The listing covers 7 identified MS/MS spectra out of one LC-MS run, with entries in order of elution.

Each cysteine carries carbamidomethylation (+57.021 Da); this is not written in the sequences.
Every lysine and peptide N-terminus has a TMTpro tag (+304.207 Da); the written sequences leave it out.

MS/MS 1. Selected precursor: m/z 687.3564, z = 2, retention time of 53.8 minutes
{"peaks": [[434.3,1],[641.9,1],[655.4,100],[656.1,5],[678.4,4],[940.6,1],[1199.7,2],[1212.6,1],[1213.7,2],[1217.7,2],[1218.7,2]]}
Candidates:
1. EGM(ox)TAFLER, probability 90%
Precursor mass error: +0.1 ppm
Matched peaks:
mz,ion
434.3,b1
678.4,precursor-H2O++
1199.7,b8

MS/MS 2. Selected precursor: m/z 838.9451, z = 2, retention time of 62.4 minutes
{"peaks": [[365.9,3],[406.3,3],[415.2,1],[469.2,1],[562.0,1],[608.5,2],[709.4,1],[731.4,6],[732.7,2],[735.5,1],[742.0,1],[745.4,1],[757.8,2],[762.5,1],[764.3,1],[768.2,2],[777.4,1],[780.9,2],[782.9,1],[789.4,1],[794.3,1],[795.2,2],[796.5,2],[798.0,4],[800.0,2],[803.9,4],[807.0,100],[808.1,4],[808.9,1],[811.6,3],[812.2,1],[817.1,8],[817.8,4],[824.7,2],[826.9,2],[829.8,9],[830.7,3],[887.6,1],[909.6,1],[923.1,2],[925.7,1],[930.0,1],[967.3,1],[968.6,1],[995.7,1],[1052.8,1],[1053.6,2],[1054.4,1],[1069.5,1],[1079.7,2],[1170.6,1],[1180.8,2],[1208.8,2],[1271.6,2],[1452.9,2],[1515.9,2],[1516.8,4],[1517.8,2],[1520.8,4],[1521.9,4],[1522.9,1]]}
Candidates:
1. TTTTVTGIEM(ox)FR, probability 90%
Precursor mass error: -1.1 ppm
Matched peaks:
mz,ion
406.3,b1
829.8,precursor-H2O++
1208.8,b9

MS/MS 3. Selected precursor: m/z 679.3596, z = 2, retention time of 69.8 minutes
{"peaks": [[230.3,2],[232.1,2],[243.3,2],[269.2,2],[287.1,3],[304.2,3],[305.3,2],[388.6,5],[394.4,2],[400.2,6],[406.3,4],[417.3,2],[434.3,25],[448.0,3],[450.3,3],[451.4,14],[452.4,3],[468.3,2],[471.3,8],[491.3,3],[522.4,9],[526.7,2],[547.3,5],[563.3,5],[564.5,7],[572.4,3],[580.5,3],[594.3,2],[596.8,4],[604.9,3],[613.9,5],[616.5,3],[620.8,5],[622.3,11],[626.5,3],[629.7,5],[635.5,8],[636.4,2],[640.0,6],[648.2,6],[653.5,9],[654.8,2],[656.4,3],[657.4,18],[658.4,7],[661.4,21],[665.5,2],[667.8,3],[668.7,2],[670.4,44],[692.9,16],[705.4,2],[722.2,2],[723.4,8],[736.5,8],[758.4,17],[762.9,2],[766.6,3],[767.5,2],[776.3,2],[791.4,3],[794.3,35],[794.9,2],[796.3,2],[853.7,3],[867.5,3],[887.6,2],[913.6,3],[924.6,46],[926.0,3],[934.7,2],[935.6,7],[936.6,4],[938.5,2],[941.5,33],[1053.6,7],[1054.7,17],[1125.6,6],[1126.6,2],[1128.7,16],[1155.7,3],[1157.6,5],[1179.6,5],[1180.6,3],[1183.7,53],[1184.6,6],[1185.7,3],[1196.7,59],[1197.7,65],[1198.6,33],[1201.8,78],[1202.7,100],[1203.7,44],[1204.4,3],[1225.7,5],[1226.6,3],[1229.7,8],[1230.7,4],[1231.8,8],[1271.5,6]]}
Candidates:
1. EGMTAFLER, probability 99%
Precursor mass error: +1.0 ppm
Matched peaks:
mz,ion
304.2,y2
400.2,y3-NH3
406.3,a1
417.3,y3
434.3,b1
491.3,b2
547.3,y4-NH3
564.5,y4
594.3,a3
622.3,b3
635.5,y5
636.4,y5 isotope
670.4,precursor-H2O++
705.4,b4-H2O
723.4,b4
736.5,y6
776.3,b5-H2O
794.3,b5
867.5,y7
924.6,y8
941.5,b6
1054.7,b7
1183.7,b8
1184.6,b8 isotope

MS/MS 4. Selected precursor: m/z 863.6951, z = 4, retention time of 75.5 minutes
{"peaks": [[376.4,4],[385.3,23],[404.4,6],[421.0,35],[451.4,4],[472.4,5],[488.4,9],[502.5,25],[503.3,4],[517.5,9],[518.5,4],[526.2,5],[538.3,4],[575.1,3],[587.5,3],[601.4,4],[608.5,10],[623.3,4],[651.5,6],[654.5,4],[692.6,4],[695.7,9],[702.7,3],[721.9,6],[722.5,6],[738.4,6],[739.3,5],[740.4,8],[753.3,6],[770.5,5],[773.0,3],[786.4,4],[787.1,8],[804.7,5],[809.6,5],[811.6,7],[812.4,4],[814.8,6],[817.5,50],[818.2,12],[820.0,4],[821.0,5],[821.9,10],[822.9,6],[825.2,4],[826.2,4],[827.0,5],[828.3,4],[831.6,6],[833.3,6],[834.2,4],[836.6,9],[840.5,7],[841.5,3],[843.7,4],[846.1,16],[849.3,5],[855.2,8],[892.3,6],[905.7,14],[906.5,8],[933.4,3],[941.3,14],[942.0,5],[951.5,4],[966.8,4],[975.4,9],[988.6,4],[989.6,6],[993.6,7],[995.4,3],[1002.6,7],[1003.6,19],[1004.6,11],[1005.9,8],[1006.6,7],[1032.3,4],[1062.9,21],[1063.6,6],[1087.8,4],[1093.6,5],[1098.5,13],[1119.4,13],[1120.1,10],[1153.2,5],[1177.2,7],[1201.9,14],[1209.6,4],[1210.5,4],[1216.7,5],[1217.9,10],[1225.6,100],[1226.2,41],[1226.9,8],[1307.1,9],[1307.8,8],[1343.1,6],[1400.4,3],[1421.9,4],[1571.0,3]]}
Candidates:
1. VLHDAYPDLNEASAFDQIDKAPEER, probability 99%
Precursor mass error: -1.1 ppm
Matched peaks:
mz,ion
385.3,b4++
421.0,b5++
502.5,b6++
517.5,b2 or y6++
601.4,y5
608.5,b8++
654.5,b3
695.7,y9++
817.5,y19+++
821.9,b12++
840.5,b5
841.5,b5 isotope
905.7,y13++
941.3,y14++
1003.6,b6
1004.6,b6 isotope
1062.9,y16++
1119.4,y17++
1225.6,y19++
1307.1,y20++

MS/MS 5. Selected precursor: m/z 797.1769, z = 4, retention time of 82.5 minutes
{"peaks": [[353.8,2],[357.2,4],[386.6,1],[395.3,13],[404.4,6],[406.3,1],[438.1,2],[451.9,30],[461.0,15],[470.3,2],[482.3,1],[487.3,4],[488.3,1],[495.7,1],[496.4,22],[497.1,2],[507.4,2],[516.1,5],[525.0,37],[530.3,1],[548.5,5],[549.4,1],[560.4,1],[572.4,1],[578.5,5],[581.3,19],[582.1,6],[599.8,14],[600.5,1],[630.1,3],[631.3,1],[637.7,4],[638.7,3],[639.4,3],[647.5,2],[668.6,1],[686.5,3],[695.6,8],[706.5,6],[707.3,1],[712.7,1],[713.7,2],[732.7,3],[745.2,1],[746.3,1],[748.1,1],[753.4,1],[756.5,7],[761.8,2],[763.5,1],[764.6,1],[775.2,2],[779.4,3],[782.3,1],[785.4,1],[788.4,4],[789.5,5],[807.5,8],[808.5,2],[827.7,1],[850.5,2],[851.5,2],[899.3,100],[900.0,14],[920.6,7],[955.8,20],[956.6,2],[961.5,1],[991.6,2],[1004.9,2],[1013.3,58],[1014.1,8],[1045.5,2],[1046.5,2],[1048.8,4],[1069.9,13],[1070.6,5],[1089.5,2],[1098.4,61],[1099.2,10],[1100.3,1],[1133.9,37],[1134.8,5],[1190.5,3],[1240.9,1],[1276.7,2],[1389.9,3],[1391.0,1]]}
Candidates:
1. TTAQTLAGLDLPPQEVLHHLDEQAQR, probability 99%
Precursor mass error: -0.5 ppm
Matched peaks:
mz,ion
357.2,y3-NH3
461.0,b6++
496.4,b7++
525.0,b8++
578.5,b3
581.3,b9++
599.8,y15+++
706.5,b4
707.3,b4 isotope
789.5,b5-H2O
807.5,b5
808.5,b5 isotope
850.5,y14++
899.3,y15++
920.6,b6
955.8,y16++
991.6,b7
1013.3,y17++
1048.8,b8
1069.9,y18++
1098.4,y19++
1133.9,y20++
1190.5,y21++
1276.7,b10
1389.9,b11
1391.0,b11 isotope

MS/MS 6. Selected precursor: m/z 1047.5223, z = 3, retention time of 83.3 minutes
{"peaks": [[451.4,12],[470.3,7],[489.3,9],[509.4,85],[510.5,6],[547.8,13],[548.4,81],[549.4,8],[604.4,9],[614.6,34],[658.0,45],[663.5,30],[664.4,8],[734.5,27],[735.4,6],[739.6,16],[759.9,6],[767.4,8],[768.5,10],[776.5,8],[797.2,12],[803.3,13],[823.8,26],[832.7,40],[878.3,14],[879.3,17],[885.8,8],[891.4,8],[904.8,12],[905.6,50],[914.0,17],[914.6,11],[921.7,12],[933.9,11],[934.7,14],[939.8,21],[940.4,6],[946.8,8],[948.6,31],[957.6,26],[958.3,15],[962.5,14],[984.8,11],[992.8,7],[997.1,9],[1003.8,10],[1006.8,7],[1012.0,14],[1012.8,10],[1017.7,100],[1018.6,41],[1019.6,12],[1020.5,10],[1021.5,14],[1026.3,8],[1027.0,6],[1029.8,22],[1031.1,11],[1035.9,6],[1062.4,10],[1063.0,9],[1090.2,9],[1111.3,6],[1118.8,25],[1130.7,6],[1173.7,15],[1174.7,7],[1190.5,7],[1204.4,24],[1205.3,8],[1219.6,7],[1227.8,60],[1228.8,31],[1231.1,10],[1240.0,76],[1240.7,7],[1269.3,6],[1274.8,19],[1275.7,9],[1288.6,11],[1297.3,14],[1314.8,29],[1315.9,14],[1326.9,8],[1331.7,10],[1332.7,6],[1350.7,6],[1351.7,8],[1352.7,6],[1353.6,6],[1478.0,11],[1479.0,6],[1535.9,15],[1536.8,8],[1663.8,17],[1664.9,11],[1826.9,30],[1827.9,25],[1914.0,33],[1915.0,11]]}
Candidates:
1. ALDGDEGPNTGGM(ox)GAYSPLPWADPK, probability 99%
Precursor mass error: +1.1 ppm
Matched peaks:
mz,ion
451.4,y1
509.4,y6++
548.4,y2
549.4,y2 isotope
604.4,b3
614.6,y8++
658.0,y9++
663.5,y3
664.4,y3 isotope
734.5,y4
735.4,y4 isotope
739.6,y10++
768.5,b13++
776.5,b5
797.2,b14++
832.7,b15++
905.6,b6 or y14++
914.0,b16++
948.6,b17-H2O++
957.6,b17++
962.5,b7
984.8,y16++
997.1,b18-H2O++
1017.7,y6
1018.6,y6 isotope
1090.2,y18++
1111.3,b20++
1118.8,y19++
1130.7,y7
1173.7,b9
1174.7,b9 isotope
1204.4,b21++
1227.8,y8
1228.8,y8 isotope
1240.0,b22++
1269.3,y22++
1274.8,b10
1275.7,b10 isotope
1297.3,b23++
1314.8,y9
1315.9,y9 isotope
1326.9,y23++
1331.7,b11
1332.7,b11 isotope
1478.0,y10
1479.0,y10 isotope
1535.9,b13
1536.8,b13 isotope
1663.8,b15
1664.9,b15 isotope
1826.9,b16
1827.9,b16 isotope
1914.0,b17
1915.0,b17 isotope

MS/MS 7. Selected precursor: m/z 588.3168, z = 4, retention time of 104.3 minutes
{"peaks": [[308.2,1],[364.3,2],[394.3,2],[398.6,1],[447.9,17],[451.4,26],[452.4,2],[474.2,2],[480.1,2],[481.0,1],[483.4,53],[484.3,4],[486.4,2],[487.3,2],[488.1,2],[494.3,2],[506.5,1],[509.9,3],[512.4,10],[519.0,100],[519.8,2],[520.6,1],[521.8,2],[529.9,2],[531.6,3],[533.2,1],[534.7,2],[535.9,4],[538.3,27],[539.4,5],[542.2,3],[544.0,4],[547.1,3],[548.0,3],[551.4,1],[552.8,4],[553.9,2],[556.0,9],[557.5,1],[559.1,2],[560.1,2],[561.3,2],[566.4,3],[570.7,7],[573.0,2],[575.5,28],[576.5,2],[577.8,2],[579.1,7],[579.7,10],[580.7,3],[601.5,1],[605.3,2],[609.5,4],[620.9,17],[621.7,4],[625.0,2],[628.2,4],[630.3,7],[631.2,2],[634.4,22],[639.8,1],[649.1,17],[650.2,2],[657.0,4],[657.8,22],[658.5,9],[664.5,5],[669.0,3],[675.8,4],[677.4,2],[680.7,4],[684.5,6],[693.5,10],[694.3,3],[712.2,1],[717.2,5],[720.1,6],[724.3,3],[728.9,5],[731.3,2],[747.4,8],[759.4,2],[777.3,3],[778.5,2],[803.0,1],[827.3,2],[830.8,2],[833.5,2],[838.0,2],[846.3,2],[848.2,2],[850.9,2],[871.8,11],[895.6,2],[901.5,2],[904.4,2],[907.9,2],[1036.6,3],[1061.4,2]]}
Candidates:
1. ELEAFAAFGSDLDAASK, probability 99%
Precursor mass error: +1.3 ppm
Matched peaks:
mz,ion
447.9,b5++
451.4,y1
452.4,y1 isotope
483.4,b6++
512.4,y7++
519.0,b7++
538.3,y2
539.4,y2 isotope
556.0,y8++
575.5,y9-H2O++
609.5,y3
620.9,b9++
649.1,y10-H2O++
657.8,y10++
693.5,y11++
728.9,y12++
747.4,b4
871.8,b14++
1036.6,b7

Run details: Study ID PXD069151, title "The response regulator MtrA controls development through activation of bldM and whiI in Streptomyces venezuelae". The biological source of the sample is Streptomyces venezuelae. Mycelium from 5-day agar colonies lysed (SDS, French press, boiling), methanol/chloroform precipitated, trypsin digested, TMT16plex (12 channels) labelled, pooled, high-pH reversed-phase fractionated, analysed on Orbitrap Eclipse with RTS. Conditions of this sample: strain: NRRL B-65442; material: mycelium from agar colonies; time: 5 days; mixed channels: wild type and mtrA deletion, each on MYM agar and R2YE agar; genome: NZ_CP018074.1. The digestion used trypsin. MS2 spectra: CID, acquired on Orbitrap Eclipse. MS2 resolution: low (0.5 m/z tolerance).